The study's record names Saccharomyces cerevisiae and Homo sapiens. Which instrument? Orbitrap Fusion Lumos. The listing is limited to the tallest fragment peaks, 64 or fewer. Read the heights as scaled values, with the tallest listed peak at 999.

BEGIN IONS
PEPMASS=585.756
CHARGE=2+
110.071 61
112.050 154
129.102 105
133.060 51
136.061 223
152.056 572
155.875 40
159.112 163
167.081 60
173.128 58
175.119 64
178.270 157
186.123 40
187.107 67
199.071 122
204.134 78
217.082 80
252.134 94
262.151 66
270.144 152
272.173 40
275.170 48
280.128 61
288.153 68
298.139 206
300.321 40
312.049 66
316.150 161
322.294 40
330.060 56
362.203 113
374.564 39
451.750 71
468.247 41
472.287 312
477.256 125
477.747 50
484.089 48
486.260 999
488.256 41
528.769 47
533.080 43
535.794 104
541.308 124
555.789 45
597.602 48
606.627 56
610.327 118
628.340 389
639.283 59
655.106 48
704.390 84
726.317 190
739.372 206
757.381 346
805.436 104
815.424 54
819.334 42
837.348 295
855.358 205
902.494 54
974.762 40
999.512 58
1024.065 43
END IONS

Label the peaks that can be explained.
175.12 = y1 | 199.07 = b2-18 | 217.08 = b2 | 262.15 = y2 | 288.15 = a3 | 298.14 = b3-18 | 316.15 = b3 | 472.29 = y4 | 541.31 = y5-98 | 628.34 = y6-98 | 639.28 = y5 | 726.32 = y6 | 757.38 = y7-98 | 837.35 = y7-18 | 855.36 = y7

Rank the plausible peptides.
(ac)-SSVESS(ph)PISR
Probability: 99%

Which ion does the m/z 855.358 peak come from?
The peak at m/z 855.358 comes from y7, that is, the last 7 residues (ESSPISR), charge 1+.

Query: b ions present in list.
b2 and b3.